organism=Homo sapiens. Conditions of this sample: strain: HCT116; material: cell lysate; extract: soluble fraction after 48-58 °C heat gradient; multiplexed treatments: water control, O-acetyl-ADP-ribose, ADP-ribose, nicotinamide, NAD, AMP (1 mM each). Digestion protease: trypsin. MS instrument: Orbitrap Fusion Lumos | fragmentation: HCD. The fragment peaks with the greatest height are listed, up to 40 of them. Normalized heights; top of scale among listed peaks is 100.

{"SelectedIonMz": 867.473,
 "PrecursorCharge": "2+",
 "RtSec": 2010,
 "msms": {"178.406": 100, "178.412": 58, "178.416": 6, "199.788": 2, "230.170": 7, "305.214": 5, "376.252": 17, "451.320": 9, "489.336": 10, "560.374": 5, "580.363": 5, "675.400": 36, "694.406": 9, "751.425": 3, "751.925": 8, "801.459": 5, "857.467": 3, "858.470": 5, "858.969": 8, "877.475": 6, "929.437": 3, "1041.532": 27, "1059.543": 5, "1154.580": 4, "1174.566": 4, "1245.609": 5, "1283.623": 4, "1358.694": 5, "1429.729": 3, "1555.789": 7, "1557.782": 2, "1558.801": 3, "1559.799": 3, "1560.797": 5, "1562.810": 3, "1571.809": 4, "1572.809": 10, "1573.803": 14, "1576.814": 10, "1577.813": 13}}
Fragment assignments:
305.214 → intact tag
376.252 → b1
451.320 → y1
489.336 → b2
560.374 → b3
580.363 → y2
675.400 → b4
694.406 → y3
857.467 → y4
858.470 → precursor-H2O^2+
858.969 → precursor-H2O^2+ isotope
877.475 → b5
1041.532 → y5-H2O
1059.543 → y5
1154.580 → b7
1174.566 → y6
1245.609 → y7
1283.623 → b8
1358.694 → y8
Best match: (+304.21)-AIADW(+15.99)YNEK(+304.21)
P(correct): 90%
Next best: nothing close
Mods: a TMTpro tag on the N-terminus, oxidation on W5 and a TMTpro tag on K9
Monoisotopic mass: 1732.9281 Da
Backbone bonds with an ion: 8 of 8
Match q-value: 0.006
From protein: RNA-binding protein RO60 (RO60, P10155)
Location: 151-159
Observed mass: 1732.931 Da
Order taken from the database: none